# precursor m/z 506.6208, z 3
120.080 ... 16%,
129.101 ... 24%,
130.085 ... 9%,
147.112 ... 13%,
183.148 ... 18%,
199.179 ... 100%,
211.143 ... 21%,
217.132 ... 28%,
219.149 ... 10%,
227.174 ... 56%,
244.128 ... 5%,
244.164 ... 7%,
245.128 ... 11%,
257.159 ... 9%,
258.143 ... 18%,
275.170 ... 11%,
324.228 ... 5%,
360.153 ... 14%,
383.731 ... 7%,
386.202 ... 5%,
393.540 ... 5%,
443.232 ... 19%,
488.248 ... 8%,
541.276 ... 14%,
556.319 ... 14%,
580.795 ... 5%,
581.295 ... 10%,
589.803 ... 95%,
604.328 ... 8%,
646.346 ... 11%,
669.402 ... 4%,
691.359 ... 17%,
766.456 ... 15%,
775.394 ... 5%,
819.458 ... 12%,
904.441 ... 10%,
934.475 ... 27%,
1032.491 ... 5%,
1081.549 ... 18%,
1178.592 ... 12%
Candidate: IIIPFDKSSLEQK (prob. 99%)
PTMs: none
Chemical formula: C70H116N16O21
Precursor error: -6.3 ppm
Share of listed intensity explained: 86%
Bonds covered: 9 of 12
Stretches of unproven order: S9-E11
Annotation:
120.080 F immonium
129.101 y1-H2O
130.085 y1-NH3
147.112 y1
183.148 int(IP-CO)
199.179 a2
211.143 int(IP)
217.132 int(PF-CO)
227.174 b2
244.128 int(DK)
245.128 int(PF)
257.159 y2-H2O
258.143 y2-NH3
275.170 y2
324.228 int(IIP)
360.153 int(PFD)
386.202 y3-H2O
393.540 y10+++
488.248 int(PFDK)
541.276 y9++
580.795 y10-H2O++
581.295 y10-NH3++
589.803 y10++
604.328 y5
646.346 y11++
691.359 y6
819.458 y7
934.475 y8
1081.549 y9
1178.592 y10

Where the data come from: Cleavage enzyme: trypsin. Fragmentation was carried out by HCD, with Orbitrap Exploris 480 as the instrument.